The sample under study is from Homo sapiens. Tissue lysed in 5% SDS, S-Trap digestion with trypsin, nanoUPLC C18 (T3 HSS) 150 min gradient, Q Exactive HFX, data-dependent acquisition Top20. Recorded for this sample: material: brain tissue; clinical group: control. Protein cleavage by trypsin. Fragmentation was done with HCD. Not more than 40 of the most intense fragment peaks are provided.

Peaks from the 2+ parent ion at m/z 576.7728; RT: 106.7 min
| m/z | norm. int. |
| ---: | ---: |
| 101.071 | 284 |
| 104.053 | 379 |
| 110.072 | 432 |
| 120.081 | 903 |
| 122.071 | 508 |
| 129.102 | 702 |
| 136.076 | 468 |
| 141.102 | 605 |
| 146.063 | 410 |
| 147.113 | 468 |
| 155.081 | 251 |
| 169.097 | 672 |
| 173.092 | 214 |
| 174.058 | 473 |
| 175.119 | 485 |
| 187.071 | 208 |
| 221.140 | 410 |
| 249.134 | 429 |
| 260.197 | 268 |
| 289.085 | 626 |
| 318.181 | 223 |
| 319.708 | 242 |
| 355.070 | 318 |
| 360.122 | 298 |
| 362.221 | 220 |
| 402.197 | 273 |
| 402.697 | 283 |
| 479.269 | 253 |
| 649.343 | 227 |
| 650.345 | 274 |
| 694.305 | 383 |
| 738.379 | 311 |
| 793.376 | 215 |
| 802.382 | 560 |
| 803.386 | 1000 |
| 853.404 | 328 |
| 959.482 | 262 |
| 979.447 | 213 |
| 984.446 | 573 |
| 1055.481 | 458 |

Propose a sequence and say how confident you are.
PAMDFTDLSR
ID confidence: 99%

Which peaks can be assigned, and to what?
  175.12 y1
  738.38 y6
  853.40 y7
  984.45 y8
  1055.48 y9
  169.10 b2
  141.10 a2
  104.05 immonium M
  120.08 immonium F

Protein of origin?
P2X purinoceptor 7 (P2RX7, Q99572), residues 432 to 441.